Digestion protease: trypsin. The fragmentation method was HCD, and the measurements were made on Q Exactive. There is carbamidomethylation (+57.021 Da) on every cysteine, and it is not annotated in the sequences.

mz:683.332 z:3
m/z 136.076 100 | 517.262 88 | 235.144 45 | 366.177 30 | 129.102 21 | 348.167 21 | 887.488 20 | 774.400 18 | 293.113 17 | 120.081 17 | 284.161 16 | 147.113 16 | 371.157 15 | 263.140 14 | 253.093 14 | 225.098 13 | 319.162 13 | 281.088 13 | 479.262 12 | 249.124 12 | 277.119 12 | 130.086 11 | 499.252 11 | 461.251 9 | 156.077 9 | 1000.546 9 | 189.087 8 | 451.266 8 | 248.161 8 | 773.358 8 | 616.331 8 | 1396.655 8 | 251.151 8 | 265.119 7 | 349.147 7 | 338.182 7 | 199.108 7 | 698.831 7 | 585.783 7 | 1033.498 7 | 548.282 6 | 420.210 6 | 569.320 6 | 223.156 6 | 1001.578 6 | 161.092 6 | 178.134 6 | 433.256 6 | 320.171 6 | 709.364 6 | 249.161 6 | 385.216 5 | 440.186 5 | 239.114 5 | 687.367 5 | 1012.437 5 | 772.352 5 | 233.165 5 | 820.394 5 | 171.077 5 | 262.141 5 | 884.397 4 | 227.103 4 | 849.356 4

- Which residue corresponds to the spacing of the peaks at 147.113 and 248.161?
  The observed gap, 101.048, agrees with the residue mass of threonine (T), 101.048.

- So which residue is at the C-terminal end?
  Lysine, i.e. K.

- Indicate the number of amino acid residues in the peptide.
  A total of 16 residues.

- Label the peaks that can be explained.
  147.113 y(1) +K
248.161 y(2) +T
385.216 y(3) +H
548.282 y(4) +Y
1033.498 y(8)
585.783 y(9)++ +H
1396.655 y(11) +PE
698.831 y(11)++
263.140 b(2) +VY
129.102 y(1)-H2O
130.086 y(1)-NH3
820.394 y(13)-NH3++
235.144 a(2)
440.186 internal-YEF
120.081 Imm-F
136.076 Imm-Y

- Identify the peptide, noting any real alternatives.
  VYEFLPEHNLEEYHTK
Estimated confidence: confident
Next best: n/a

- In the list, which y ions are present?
  y1, y2, y3, y4, y8, y9 and y11.

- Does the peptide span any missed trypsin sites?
  Zero.

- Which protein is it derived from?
  Ribosomal silencing factor RsfS (rsfS, Q73LW7), residues 59 to 74.

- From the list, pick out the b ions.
  b2.